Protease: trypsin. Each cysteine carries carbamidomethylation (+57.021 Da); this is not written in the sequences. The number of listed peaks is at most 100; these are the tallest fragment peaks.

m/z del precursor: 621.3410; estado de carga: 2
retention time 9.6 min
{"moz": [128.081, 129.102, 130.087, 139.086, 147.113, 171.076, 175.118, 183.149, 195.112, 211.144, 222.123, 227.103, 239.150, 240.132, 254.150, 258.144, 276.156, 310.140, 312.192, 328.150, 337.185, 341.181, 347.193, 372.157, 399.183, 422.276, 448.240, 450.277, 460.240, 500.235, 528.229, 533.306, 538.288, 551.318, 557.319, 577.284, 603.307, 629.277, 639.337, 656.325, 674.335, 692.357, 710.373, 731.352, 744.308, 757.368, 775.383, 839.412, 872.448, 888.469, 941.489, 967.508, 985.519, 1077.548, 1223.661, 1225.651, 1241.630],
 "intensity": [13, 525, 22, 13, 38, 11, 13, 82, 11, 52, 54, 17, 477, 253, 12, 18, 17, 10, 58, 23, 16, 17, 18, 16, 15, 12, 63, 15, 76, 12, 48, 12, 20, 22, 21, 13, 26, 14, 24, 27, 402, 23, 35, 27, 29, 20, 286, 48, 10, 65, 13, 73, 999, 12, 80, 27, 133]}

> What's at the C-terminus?
Lysine, written K.

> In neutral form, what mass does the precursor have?
The m/z less the proton mass (1.00728), all multiplied by 2, is 1240.667 Da.

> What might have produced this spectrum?
QKPITPETAEK, very strong

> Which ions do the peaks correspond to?
129.102 = y(1)-H2O, 130.087 = y(1)-NH3, 147.113 = y(1), 183.149 = internal-PI-CO, 211.144 = internal-PI, 227.103 = internal-PE, 239.150 = b(2)-H2O, 240.132 = b(2)-NH3, 258.144 = y(2)-H2O, 276.156 = y(2), 310.140 = internal-TPE-H2O, 312.192 = internal-PIT, 328.150 = internal-TPE, 337.185 = b(3)-NH3, 347.193 = y(3), 448.240 = y(4), 528.229 = internal-PETAE, 538.288 = internal-PITPE, 551.318 = b(5)-NH3, 577.284 = y(5), 639.337 = internal-PITPET, 656.325 = y(6)-H2O, 674.335 = y(6), 757.368 = y(7)-H2O, 775.383 = y(7), 888.469 = y(8), 967.508 = y(9)-H2O, 985.519 = y(9)

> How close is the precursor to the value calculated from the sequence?
The m/z should be 621.3404 in theory, so the error is +0.9 ppm.

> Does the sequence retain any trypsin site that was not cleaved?
The peptide contains none.